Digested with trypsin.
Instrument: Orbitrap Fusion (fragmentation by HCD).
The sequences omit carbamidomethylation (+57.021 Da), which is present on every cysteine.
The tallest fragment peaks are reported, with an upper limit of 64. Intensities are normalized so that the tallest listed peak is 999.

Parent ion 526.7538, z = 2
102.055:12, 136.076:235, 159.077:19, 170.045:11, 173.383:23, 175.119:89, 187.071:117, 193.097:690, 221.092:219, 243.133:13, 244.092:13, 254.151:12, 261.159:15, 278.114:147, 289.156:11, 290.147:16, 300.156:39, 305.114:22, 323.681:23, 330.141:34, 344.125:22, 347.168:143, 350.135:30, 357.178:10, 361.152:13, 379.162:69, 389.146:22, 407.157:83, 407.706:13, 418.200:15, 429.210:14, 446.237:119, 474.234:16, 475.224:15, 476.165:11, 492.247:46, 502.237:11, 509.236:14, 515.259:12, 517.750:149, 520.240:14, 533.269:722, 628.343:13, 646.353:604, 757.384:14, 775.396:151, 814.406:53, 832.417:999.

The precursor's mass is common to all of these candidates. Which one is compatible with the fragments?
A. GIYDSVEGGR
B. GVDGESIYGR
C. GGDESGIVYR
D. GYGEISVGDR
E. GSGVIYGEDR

D

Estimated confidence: secure
Fragment assignments:
mz,ion
175.119,y1
290.147,y2
347.168,y3
446.237,y4
533.269,y5
646.353,y6
323.681,y6(2+)
775.396,y7
832.417,y8
221.092,b2
278.114,b3
407.157,b4
520.240,b5
330.141,y3-NH3
429.210,y4-NH3
515.259,y5-H2O
628.343,y6-H2O
757.384,y7-H2O
814.406,y8-H2O
407.706,y8-H2O(2+)
389.146,b4-H2O
193.097,a2
379.162,a4
492.247,a5
517.750,prec-H2O(2+)
159.077,int GE-CO
187.071,int GE
243.133,int EI
300.156,int GEI
350.135,int YGE
102.055,Imm-E
136.076,Imm-Y